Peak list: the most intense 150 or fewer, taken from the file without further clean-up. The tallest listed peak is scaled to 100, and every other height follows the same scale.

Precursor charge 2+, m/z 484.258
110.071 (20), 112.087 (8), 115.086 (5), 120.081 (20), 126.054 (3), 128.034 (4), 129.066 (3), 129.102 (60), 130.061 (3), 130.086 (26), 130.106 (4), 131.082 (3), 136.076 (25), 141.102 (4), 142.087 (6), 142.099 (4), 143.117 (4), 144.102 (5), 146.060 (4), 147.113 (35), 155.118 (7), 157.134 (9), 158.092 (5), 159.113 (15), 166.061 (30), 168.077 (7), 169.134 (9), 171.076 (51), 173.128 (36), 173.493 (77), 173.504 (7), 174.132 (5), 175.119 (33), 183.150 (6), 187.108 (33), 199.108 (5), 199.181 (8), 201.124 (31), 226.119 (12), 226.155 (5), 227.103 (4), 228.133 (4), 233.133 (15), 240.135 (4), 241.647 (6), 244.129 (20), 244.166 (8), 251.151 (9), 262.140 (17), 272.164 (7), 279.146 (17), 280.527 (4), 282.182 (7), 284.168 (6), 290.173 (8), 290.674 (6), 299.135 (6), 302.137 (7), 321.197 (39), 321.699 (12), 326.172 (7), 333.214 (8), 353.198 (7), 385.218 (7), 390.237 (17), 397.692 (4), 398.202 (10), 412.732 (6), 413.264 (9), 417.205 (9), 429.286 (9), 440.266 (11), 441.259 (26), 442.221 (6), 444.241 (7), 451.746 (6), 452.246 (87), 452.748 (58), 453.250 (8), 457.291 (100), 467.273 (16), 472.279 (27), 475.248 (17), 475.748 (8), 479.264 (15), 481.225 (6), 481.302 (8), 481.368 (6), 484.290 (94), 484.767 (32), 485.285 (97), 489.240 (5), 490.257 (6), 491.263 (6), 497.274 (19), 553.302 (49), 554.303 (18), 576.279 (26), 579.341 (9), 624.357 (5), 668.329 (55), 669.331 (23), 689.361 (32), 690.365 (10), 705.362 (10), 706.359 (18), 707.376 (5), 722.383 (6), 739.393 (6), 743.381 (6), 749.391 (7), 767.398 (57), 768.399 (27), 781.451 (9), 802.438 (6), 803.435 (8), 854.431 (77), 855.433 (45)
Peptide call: LSVDYGK[Carboxymethyl]K, probability 75%
Precursor neutral mass: 966.501 Da
Assigned peaks: y7 = 854.431 | y1-H2O = 129.102 | y6 = 767.398 | y5 = 668.329 | y4 = 553.302 | y7 M+1 = 855.433 | a2 = 173.128 | y1 = 147.113 | b2 = 201.124 | y6 M+1 = 768.399 | y1-NH3 = 130.086 | Imm-Y = 136.076 | y5 M+1 = 669.331 | y4 M+1 = 554.303 | y3 = 390.237 | y2 = 333.214 | y6-H2O = 749.391 | SVD internal = 302.137 | b3-H2O = 282.182 | a2 M+1 = 174.132 | y1-H2O M+1 = 130.106

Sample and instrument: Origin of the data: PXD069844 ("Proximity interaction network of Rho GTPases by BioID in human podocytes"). The sample derives from Homo sapiens. Sample conditions: material: immortalized podocytes, streptavidin pulldown; treatment: BioID bait Cdc42; genotype: wild type. Cleavage enzyme: trypsin. MS/MS acquired on Orbitrap Fusion.